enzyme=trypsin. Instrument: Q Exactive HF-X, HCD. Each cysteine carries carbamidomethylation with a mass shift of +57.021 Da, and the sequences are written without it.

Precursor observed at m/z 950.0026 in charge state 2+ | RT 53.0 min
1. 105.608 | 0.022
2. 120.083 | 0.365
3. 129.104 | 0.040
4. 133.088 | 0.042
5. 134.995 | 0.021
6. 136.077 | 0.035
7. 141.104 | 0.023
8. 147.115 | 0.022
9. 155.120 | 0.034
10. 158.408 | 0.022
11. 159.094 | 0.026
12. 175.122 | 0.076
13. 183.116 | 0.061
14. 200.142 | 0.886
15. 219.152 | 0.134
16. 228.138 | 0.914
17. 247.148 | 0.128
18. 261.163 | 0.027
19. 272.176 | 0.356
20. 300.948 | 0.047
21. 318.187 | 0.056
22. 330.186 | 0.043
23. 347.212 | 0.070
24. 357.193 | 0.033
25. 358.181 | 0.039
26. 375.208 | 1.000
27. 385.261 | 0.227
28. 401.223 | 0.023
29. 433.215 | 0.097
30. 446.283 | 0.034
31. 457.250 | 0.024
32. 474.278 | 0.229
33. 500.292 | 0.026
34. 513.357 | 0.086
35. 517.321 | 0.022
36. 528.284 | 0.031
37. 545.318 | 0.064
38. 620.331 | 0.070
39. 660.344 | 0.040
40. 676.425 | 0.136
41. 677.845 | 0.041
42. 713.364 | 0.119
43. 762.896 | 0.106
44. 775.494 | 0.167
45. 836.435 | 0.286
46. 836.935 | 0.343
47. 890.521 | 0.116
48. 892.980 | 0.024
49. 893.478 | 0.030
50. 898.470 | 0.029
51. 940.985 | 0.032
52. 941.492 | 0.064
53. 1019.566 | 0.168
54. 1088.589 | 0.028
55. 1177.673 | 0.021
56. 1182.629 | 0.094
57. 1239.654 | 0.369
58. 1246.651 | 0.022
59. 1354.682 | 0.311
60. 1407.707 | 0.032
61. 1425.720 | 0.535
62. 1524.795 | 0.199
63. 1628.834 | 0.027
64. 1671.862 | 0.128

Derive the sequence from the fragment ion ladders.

The precursor ion (m/z 950.0026, charge 2+) has a neutral mass of 1897.991 Da.

y ladder, starting at 19.018 for water plus a proton, read from the C-terminus:
y1 175.122: +156.104 = R
y2 272.176: +97.054 = P
y3 385.261: +113.085 = L/I
y4 513.357: +128.096 = K
y5 676.425: +163.068 = Y
y6 775.494: +99.069 = V
y7 890.521: +115.027 = D
y8 1019.566: +129.045 = E
y9 1182.629: +163.063 = Y
y10 1239.654: +57.025 = G
y11 1354.682: +115.028 = D
y12 1425.720: +71.038 = A
y13 1524.795: +99.075 = V
y14 1671.862: +147.067 = F
Last y -> MH+ (whole peptide): 227.14 = a gap that could be A + R, or L/I + N, or Q + V

Beginning at a proton (1.007), read the b ions from the N-terminus:
b2 228.138: +227.131 = a gap that could be A + R, or L/I + N, or Q + V
b3 375.208: +147.070 = F
b4 474.278: +99.070 = V
b5 545.318: +71.040 = A
b6 660.344: +115.026 = D

From these steps alone: <227.131>FVADGYEDVYKLPR. Mass does not tell L from I, so L stands for either.

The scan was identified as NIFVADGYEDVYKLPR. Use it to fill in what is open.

The gap of 227.131 is NI, calculated 227.127.
Total: 1897.957 Da calculated, 1897.991 Da from the precursor.

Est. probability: 0.99
Peak labels: 375.208 = b3, 228.138 = b2, 200.142 = a2, 1425.720 = y12, 1239.654 = y10, 120.083 = Imm-F, 272.176 = y2, 836.935 = y14++ iso1, 1354.682 = y11, 836.435 = y14++, 474.278 = b4, 385.261 = y3, 1524.795 = y13, 1019.566 = y8, 775.494 = y6, 676.425 = y5, 219.152 = int. FV-CO, 1671.862 = y14, 247.148 = int. FV, 713.364 = y12++, 890.521 = y7, 762.896 = y13++, 433.215 = int. FVAD, 1182.629 = y9, 513.357 = y4, 175.122 = y1, 620.331 = y10++, 347.212 = a3, 545.318 = b5, 941.492 = parent-NH3++, 318.187 = int. FVA, 677.845 = y11++, 660.344 = b6, 358.181 = b3-NH3, 136.077 = Imm-Y, 446.283 = a4, 357.193 = b3-H2O, 1407.707 = y12-H2O, 940.985 = parent-H2O++, 528.284 = b5-NH3, 893.478 = y15++ iso1, 261.163 = int. IF, 457.250 = b4-NH3, 892.980 = y15++, 517.321 = a5